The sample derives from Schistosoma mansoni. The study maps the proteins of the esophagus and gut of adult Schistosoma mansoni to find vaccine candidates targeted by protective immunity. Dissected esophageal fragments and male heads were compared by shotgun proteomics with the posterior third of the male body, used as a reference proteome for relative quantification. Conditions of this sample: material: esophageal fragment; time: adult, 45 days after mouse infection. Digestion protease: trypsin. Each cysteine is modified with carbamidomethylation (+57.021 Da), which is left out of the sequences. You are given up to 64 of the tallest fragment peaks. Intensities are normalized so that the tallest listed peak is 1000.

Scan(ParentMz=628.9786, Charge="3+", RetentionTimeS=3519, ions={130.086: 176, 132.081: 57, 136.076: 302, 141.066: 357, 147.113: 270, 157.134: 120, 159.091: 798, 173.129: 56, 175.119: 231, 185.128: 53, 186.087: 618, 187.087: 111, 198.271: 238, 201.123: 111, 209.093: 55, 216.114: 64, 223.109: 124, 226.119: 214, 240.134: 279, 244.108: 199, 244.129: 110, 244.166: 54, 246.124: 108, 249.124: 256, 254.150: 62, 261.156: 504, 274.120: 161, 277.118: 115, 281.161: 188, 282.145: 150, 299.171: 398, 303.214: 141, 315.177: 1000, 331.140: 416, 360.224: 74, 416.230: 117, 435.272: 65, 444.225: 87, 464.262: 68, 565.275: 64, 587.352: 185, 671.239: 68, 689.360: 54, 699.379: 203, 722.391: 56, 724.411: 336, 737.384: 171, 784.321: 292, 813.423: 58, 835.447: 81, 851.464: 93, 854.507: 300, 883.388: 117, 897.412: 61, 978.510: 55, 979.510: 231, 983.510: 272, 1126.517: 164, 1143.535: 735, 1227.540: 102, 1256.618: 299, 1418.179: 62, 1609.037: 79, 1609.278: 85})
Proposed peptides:
1) NALSGWLCMQHNLVNK 0.99
Chemical formula: C81H129N25O23S2
Precursor error: +0.3 ppm
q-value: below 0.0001
Protein match: Sulfhydryl oxidase (A0A3Q0KJX9)
Organism: Schistosoma mansoni
Neutral mass: 1883.914 Da
Order taken from the database: N1-A2, S4-W6, M9-Q10, N12-L13
Ion assignments: 130.086 (y1-NH3), 147.113 (y1), 157.134 (internal-AL-CO), 159.091 (Imm-W), 173.129 (internal-LS-CO), 185.128 (internal-AL), 186.087 (b2), 201.123 (internal-LS), 216.114 (internal-GW-CO), 244.108 (internal-GW), 244.129 (y2-NH3), 261.156 (y2), 274.120 (internal-LC), 281.161 (b3-H2O), 282.145 (b3-NH3), 299.171 (b3), 331.140 (internal-SGW), 360.224 (y3), 444.225 (internal-LSGW), 464.262 (internal-HNLV), 587.352 (y5), 724.411 (y6), 835.447 (y7-NH3), 983.510 (y8), 1126.517 (y9-NH3), 1143.535 (y9), 1256.618 (y10)